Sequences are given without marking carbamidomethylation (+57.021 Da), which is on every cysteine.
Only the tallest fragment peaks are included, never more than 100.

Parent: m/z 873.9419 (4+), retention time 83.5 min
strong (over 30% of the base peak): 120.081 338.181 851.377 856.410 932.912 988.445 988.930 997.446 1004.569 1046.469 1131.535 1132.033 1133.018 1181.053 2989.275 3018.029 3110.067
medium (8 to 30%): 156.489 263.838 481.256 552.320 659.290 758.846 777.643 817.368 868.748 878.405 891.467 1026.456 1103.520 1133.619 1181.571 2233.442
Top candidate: KFYIGPGQIQVGIVQYGEDAVHEFHLNDYR
Certainty: 0.90
Elemental formula: C161H234N42O46
Precursor error: +3.5 ppm
Bonds covered: 9 of 29
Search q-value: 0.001
Taxon: Mus musculus
Measured neutral mass: 3491.738 Da
Order not shown by the fragments: K1-I4, G5-Q8, G12-I13, V14-Q15, G17-D28, Y29-R30
Peak labels: 120.081 -> imm. F, 338.181 -> y2, 552.320 -> b4, 851.377 -> y14^2+, 891.467 -> b8, 932.912 -> y15^2+, 988.445 -> y16-NH3^2+, 1004.569 -> b9, 1046.469 -> y17^2+, 1131.535 -> y19^2+, 1132.033 -> y19^2+ iso1, 1181.053 -> y20^2+

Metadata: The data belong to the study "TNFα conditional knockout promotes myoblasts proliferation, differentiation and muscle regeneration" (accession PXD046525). The sample under study is from Mus musculus. Conditions of this sample: material: primary myoblasts; genotype: floxed control (Tnf flox); time: 2 days differentiation; extract: cytoplasmic protein fraction. The digest was prepared with trypsin. The instrument in this experiment was Orbitrap Exploris 480; ions were fragmented by HCD.